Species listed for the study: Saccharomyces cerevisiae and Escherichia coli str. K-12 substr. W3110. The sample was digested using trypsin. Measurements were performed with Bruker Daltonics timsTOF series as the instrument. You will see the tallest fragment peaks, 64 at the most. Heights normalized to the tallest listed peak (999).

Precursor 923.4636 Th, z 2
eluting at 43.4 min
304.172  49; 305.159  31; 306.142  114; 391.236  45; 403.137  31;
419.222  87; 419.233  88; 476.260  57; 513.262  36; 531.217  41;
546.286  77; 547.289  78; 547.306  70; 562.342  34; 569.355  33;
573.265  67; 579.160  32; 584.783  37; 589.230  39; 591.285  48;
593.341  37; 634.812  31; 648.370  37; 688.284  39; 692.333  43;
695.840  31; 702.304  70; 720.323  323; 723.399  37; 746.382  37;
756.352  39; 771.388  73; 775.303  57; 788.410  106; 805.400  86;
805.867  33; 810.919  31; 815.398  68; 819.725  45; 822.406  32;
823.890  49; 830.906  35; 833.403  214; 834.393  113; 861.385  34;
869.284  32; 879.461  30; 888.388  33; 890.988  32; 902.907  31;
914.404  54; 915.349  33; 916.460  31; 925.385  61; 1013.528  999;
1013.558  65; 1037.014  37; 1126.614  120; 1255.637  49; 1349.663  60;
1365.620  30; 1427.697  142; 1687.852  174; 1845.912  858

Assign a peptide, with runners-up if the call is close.
SAFIGDEIPQEILEER (confidence 0.99)

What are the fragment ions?
546.286 y4; 788.410 y6 +EI; 916.460 y7 +Q; 1013.528 y8 +P; 1126.614 y9 +I; 1255.637 y10 +E; 1427.697 y12 +GD; 1687.852 y14 +FI; 306.142 b3 +SAF; 419.233 b4 +I; 591.285 b6 +GD; 720.323 b7 +E; 833.403 b8 +I; 771.388 y6-NH3; 573.265 b6-H2O; 702.304 b7-H2O; 815.398 b8-H2O; 391.236 a4; 1845.912 p

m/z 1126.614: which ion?
At m/z 1126.614 the ion is y9, which denotes the last 9 residues (IPQEILEER), charge 1+.

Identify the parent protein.
Threonine synthase (thrC, P00934, Escherichia coli), residues 60 to 75.

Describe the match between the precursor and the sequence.
Against the calculated m/z of 923.4651, the error is -1.6 ppm.

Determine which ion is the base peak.
The ion at m/z 1013.528 is y8, corresponding to the last 8 residues (PQEILEER), charge 1+.